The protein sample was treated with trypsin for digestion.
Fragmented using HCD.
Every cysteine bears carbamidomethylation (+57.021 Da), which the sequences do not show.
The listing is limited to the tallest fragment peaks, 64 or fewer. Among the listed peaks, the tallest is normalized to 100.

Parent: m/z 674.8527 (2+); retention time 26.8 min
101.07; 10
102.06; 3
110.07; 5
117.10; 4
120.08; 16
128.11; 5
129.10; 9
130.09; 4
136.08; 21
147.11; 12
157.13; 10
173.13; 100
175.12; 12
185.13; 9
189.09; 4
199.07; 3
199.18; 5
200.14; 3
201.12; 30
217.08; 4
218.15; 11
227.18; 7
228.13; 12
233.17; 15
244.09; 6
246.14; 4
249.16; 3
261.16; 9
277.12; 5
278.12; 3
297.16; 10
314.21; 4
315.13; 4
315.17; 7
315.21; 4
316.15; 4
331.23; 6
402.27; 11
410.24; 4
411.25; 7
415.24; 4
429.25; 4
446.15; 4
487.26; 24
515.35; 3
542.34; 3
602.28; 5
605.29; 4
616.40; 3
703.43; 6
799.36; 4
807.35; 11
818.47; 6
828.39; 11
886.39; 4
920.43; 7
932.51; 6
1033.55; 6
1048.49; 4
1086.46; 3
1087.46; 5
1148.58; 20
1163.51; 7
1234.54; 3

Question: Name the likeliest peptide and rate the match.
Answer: TVDTNDSTIALAK
Chance of being right: 99%
Not ruled out: -

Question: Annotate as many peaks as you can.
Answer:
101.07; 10 unassigned
102.06; 3 unassigned
110.07; 5 unassigned
117.10; 4 unassigned
120.08; 16 unassigned
128.11; 5 unassigned
129.10; 9 y_1-H2O
130.09; 4 y_1-NH3
136.08; 21 unassigned
147.11; 12 y_1
157.13; 10 int(IA-CO)
173.13; 100 a_2
175.12; 12 unassigned
185.13; 9 int(IA)
189.09; 4 int(ST)
199.07; 3 int(DT-H2O)
199.18; 5 unassigned
200.14; 3 y_2-H2O
201.12; 30 b_2
217.08; 4 int(DT)
218.15; 11 y_2
227.18; 7 unassigned
228.13; 12 unassigned
233.17; 15 unassigned
244.09; 6 unassigned
246.14; 4 unassigned
249.16; 3 unassigned
261.16; 9 unassigned
277.12; 5 unassigned
278.12; 3 unassigned
297.16; 10 unassigned
314.21; 4 y_3-NH3
315.13; 4 unassigned
315.17; 7 unassigned
315.21; 4 unassigned
316.15; 4 b_3
331.23; 6 y_3
402.27; 11 y_4
410.24; 4 unassigned
411.25; 7 unassigned
415.24; 4 unassigned
429.25; 4 unassigned
446.15; 4 int(DTND)
487.26; 24 unassigned
515.35; 3 y_5
542.34; 3 unassigned
602.28; 5 unassigned
605.29; 4 unassigned
616.40; 3 y_6
703.43; 6 y_7
799.36; 4 unassigned
807.35; 11 unassigned
818.47; 6 y_8
828.39; 11 unassigned
886.39; 4 unassigned
920.43; 7 unassigned
932.51; 6 y_9
1033.55; 6 y_10
1048.49; 4 unassigned
1086.46; 3 unassigned
1087.46; 5 unassigned
1148.58; 20 y_11
1163.51; 7 unassigned
1234.54; 3 unassigned

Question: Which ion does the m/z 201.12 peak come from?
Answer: It is b_2 at m/z 201.12: the first 2 residues (TV), charge 1+.

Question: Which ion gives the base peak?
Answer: The annotation at m/z 173.13 is a_2, which stands for the first 2 residues (TV), charge 1+, minus CO.

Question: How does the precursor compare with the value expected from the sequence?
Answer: Against the calculated m/z of 674.8514, the error is +2.0 ppm.